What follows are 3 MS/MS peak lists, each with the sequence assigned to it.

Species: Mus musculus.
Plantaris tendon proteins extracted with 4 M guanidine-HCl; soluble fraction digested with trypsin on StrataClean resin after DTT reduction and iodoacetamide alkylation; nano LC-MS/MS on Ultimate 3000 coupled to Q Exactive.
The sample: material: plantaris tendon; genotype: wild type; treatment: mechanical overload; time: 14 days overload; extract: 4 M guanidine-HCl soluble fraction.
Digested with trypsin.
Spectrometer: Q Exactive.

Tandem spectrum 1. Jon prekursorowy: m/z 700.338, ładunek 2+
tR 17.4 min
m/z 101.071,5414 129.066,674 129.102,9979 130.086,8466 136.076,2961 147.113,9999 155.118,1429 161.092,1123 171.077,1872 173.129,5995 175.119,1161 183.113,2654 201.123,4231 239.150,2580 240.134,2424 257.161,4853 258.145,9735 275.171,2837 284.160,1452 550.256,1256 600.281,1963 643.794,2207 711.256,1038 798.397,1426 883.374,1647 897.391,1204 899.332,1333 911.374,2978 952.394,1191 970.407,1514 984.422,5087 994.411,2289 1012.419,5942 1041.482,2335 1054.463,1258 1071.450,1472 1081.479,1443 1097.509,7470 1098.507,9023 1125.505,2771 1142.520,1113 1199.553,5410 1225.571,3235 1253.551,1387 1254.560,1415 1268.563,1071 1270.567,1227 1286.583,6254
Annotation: imm Q at 101.071, y1-H2O at 129.102, y1-NH3 at 130.086, y1 at 147.113, a2 at 173.129, b2-H2O at 183.113, b2 at 201.123, y2-H2O at 257.161, y2-NH3 at 258.145, y2 at 275.171, b3-H2O at 284.160, y12++ at 600.281, y13++ at 643.794, y7 at 798.397, a10 at 883.374, b10 at 911.374, a11 at 984.422, b11-H2O at 994.411, b11 at 1012.419, y10 at 1041.482, y11-NH3 at 1081.479, a12 at 1097.509, y11 at 1098.507, b12 at 1125.505, y12 at 1199.553, a13 at 1225.571, b13 at 1253.551, b13 isotope at 1254.560, y13-H2O at 1268.563, y13 at 1286.583
Match: ISTGGGETGETLQK and a sodium ion in place of a proton (+21.982 Da), position not fixed by the fragments
Estimated confidence: good, 90%
Other candidates: none
Neutral mass: 1398.661 Da

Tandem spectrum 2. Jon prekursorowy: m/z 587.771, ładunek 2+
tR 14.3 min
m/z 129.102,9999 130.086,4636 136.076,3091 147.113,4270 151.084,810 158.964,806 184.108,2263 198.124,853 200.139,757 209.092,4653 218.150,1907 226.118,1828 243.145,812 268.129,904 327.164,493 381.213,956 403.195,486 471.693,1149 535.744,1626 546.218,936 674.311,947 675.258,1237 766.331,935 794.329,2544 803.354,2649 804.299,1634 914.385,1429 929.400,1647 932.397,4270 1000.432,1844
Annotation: y1-H2O at 129.102, y1-NH3 at 130.086, imm Y at 136.076, y1 at 147.113, y2-H2O at 200.139, y2 at 218.150, b2-NH3 at 226.118, b2 at 243.145, y3 at 381.213, y6 at 674.311, a7 at 766.331, b7 at 794.329, y7 at 803.354, y8-H2O at 914.385, y8 at 932.397
Match: NKEEAAEYAK, carrying a sodium ion in place of a proton (+21.982 Da) at an undetermined site
Estimated confidence: good, 90%
Other candidates: none
Neutral mass: 1173.527 Da

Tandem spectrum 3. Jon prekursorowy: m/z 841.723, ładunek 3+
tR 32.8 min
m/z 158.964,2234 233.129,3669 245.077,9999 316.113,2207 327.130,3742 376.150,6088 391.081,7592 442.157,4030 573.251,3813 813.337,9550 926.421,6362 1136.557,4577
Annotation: b2 at 245.077, b3 at 316.113, internal-PDN at 327.130, internal-PYD at 376.150, b5-H2O at 442.157, b6 at 573.251, y6 at 813.337, y7 at 926.421, y9 at 1136.557
Match: DEASGIIPYDPDNPLISMC(cam)PYR
Estimated confidence: good, 90%
Other candidates: none
PTMs: carbamidomethylation on C19
Cleavages seen: 6 of 21
Neutral mass: 2522.147 Da